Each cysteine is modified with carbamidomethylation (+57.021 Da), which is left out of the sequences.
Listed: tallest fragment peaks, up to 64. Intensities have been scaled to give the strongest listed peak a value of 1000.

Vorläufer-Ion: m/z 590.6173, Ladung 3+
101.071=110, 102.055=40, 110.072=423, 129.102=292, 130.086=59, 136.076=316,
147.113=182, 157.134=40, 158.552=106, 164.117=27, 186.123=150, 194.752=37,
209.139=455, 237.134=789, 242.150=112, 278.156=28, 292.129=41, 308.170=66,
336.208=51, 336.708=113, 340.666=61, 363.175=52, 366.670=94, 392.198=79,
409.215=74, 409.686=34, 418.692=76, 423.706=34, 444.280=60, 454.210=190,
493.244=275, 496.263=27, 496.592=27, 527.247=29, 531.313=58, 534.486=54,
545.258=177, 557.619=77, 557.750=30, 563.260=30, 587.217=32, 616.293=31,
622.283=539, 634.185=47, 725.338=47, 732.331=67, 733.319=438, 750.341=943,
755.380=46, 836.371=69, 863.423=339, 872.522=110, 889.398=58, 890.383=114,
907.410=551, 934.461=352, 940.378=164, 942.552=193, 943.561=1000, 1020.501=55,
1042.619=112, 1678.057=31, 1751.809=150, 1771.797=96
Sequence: GKETEYQALQETNMK
Confidence in the match: near certain
Modifications: none
Calculated mass: 1768.8302 Da
Mass error: -0.1 ppm
Bonds covered: 10 of 14
Protein: Thyroid receptor-interacting protein 11 (TRIP11, Q15643)
Position in protein: 1474-1488
Taxon: Homo sapiens
Fragment ions:
750.341  y(6)
907.410  b(8)
622.283  y(5)
733.319  y(6)-NH3
934.461  y(8)
863.423  y(7)
136.076  immonium Y
129.102  y(1)-H2O
493.244  y(4)
454.210  b(8)++
147.113  y(1)
545.258  b(5)
186.123  b(2)
890.383  b(8)-NH3
242.150  internal-LQ
101.071  immonium Q
366.670  y(6)-H2O++
392.198  y(3)
418.692  b(7)++
836.371  b(7)
732.331  y(6)-H2O
130.086  y(1)-NH3
889.398  b(8)-H2O
1020.501  b(9)
292.129  internal-YQ
102.055  immonium E
423.706  y(7)-NH3++
409.686  b(7)-H2O++
527.247  b(5)-H2O
278.156  y(2)

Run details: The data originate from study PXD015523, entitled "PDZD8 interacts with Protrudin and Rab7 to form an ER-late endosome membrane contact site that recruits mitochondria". The sample was sourced from Homo sapiens. The sample: strain: HCT116; material: cells; treatment: DSP crosslinking; extract: immunoprecipitation, on-bead tryptic digest. The peptides come from proteins digested with trypsin. Mass spectrometer used: Q Exactive Plus. Fragment m/z values are singly charged equivalents where a charge could be assigned, and as recorded otherwise.